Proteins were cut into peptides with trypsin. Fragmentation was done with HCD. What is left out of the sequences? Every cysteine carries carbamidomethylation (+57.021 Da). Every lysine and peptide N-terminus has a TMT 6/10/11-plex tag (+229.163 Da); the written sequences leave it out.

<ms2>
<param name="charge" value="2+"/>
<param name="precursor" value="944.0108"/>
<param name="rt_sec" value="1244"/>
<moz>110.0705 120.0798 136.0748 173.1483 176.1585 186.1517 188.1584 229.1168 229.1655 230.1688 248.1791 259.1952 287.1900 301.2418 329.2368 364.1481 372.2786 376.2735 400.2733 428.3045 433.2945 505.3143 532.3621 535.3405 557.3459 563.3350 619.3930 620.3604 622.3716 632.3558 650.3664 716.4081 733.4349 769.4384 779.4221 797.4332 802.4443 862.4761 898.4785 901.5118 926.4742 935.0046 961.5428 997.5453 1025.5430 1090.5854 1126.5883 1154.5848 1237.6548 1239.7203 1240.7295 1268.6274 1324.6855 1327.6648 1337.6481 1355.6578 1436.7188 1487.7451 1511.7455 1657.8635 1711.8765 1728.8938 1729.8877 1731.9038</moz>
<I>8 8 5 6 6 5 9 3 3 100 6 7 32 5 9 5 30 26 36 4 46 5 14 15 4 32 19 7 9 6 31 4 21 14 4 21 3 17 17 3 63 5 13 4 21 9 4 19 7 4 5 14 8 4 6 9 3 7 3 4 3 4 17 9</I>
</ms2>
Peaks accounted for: 376.27 (y_1); 433.29 (y_2); 532.36 (y_3); 619.39 (y_4); 733.43 (y_5); 862.48 (y_6); 961.54 (y_7); 1090.59 (y_8); 1237.65 (y_9); 1324.69 (y_10); 1487.75 (y_11); 287.19 (b_1); 400.27 (b_2); 563.34 (b_3); 650.37 (b_4); 797.43 (b_5); 926.47 (b_6); 1025.54 (b_7); 1154.58 (b_8); 1268.63 (b_9); 1355.66 (b_10); 1511.75 (b_12); 716.41 (y_5-17); 632.36 (b_4-18); 779.42 (b_5-18); 1337.65 (b_10-18); 1436.72 (b_11-18); 259.20 (a_1); 372.28 (a_2); 535.34 (a_3); 622.37 (a_4); 769.44 (a_5); 898.48 (a_6); 997.55 (a_7); 1126.59 (a_8); 1327.66 (a_10); 935.00 (prec-18(2+)); 229.12 (int(EV)); 364.15 (int(SFE)); 120.08 (immonium F); 136.07 (immonium Y); 230.17 (tag ion)
Call: GLYSFEVENSVGK, 99%
Mods: only the fixed ones
Chemical formula: C80[13C]8H137N17[15N]2O26
Theoretical neutral mass: 1886.0191 Da
Mass error: -6.4 ppm
Share of listed intensity explained: 85%
Cleavages seen: 12 of 12
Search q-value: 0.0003
Order taken from the database: none